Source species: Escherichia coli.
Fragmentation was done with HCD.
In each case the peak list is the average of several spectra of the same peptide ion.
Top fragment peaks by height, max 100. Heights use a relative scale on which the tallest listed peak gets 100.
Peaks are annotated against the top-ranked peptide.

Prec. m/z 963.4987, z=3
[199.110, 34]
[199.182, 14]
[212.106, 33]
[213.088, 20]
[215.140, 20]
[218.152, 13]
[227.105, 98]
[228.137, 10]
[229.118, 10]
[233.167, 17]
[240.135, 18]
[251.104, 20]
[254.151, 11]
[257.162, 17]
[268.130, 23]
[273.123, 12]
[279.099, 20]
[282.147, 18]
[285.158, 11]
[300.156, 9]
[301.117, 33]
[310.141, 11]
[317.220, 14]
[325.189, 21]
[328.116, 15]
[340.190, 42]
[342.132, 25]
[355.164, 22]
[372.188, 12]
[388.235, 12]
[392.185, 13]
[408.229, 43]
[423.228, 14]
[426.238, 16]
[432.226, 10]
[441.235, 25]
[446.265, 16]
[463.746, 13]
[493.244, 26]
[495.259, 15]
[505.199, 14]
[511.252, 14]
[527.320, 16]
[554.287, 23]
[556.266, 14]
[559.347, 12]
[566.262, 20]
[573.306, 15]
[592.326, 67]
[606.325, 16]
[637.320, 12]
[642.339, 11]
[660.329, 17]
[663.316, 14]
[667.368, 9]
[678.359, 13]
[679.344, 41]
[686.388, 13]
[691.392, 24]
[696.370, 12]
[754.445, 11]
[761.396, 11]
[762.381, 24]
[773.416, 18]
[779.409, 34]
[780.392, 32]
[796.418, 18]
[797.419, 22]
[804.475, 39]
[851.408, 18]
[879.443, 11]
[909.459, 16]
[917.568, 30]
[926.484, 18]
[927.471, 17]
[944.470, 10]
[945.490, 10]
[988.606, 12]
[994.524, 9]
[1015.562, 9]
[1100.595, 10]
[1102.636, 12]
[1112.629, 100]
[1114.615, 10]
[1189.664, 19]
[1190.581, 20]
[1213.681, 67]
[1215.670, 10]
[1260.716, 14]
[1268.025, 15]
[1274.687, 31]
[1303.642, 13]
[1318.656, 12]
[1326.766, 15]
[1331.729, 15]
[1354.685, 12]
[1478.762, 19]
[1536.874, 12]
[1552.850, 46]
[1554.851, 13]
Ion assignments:
218.152	y2 +AK
317.220	y3 +V
446.265	y4 +E
559.347	y5 +L
1015.562	y9
1112.629	y10 +P
1213.681	y11 +T
1326.766	y12 +I
1552.850	y14 +PE
945.490	b8
268.130	b2-H2O
355.164	b3-H2O
566.262	b5-H2O
679.344	b6-H2O
780.392	b7-H2O
927.471	b8-H2O
1318.656	b11-H2O
282.147	internal EVA-H2O
300.156	internal EVA
325.189	internal PNL
328.116	internal PDD
340.190	internal PEI
342.132	internal DPE
392.185	internal IYD
426.238	internal PNLT
441.235	internal PEIT
505.199	internal YDPE
554.287	internal PDDLL
573.306	internal PNLTF
667.368	internal PDDLLL
686.388	internal PNLTFI
Putative IDs:
1. [+58.0055]-QVSPNLTFIYDPEITPDDLLLEVAK: 90%
Formula: C132H206N28O44 | Bonds covered: 10 of 24 | Taxon: Escherichia coli